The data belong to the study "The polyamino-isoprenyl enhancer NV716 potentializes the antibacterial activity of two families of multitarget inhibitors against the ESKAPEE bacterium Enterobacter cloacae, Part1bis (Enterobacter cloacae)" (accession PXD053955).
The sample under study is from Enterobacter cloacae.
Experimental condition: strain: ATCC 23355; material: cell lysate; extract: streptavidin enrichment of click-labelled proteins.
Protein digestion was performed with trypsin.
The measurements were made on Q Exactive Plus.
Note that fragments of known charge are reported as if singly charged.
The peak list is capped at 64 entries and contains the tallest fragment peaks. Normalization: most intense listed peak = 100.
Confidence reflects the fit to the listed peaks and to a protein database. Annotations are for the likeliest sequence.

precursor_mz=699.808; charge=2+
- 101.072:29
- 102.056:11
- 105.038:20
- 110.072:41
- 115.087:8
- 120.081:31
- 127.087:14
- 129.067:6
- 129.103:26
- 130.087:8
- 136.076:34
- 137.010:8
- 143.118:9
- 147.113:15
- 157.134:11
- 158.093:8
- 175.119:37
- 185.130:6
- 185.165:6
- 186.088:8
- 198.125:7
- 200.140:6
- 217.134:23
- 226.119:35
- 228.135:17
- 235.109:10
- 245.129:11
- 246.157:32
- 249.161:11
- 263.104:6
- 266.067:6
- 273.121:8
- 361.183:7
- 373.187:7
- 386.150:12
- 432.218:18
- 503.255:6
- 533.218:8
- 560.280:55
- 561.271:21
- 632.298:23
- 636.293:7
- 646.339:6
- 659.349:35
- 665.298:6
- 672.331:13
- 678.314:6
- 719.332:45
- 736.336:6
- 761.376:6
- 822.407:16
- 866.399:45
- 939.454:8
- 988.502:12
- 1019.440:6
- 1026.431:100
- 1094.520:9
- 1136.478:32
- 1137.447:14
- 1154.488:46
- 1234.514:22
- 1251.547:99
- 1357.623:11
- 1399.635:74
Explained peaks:
y(1)+ +R 175.119
y(2)+ +A 246.157
y(4)+ +GE 432.218
y(5)+ +E 561.271
y(6)+ +A 632.298
y(7)+ +S 719.332
y(8)+ +F 866.399
y(9)+ +C[+57.0215] 1026.431
y(10)+ +Q 1154.488
y(11)+ +P 1251.547
b(2)+ +FP 245.129
b(3)+ +Q 373.187
b(4)+ +C[+57.0215] 533.218
y(1)-NH3+ 158.093
y(10)-H2O+ 1136.478
y(11)-NH3+ 1234.514
a(2)+ 217.134
internal PQ-CO 198.125
internal PQ 226.119
internal FS 235.109
internal PQC[+57.0215] 386.150
immonium Q 101.072
immonium E 102.056
immonium F 120.081
Rank 1: FPQC[+57.0215]FSAEGEAR, 99%
Calculated monoisotopic mass: 1397.6034 Da
Matched intensity: 55%
Protein: RNA chaperone ProQ (proQ, A0ABD0BR87)
Position in protein: 21-32
Observed mass: 1397.601 Da